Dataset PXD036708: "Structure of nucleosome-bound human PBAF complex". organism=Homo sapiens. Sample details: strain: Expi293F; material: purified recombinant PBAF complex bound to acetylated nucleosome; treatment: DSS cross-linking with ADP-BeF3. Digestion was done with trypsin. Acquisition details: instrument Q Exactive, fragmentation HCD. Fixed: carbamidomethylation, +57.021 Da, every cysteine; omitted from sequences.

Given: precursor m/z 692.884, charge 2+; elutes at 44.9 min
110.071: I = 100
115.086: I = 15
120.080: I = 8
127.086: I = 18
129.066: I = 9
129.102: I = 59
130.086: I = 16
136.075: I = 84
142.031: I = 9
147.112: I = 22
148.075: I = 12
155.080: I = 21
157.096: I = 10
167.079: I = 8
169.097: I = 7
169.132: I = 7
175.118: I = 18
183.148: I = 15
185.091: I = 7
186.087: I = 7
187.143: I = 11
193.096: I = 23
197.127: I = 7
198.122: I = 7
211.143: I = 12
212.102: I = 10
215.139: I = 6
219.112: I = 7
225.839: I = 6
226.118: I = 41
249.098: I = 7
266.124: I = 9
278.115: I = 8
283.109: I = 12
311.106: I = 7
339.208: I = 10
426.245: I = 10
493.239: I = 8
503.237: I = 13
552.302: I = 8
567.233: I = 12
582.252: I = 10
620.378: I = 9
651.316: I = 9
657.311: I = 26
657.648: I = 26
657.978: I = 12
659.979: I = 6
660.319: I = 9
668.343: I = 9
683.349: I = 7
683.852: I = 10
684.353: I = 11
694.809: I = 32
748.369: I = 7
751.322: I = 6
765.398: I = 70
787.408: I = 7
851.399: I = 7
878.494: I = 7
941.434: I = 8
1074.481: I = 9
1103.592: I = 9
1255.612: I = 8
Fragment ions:
y7 765.398
y1 175.118
a2 183.148
b2 211.143
y6 668.343
y10 1103.592
b6 620.378
y6-NH3 651.316
y10^2+ 552.302
y8 878.494
y7-NH3 748.369
Proposed sequence: LPAPQIPPPNNAR (confident, 99%)
Monoisotopic mass: 1383.7623 Da
Backbone bonds with an ion: 6 of 12
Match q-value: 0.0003
From protein: AT-rich interactive domain-containing protein 2 (ARID2, Q68CP9)
Taxon: Homo sapiens
Termini: one end was not made by the enzyme
Order taken from the database: L1-P2, P4-Q5, P8-A12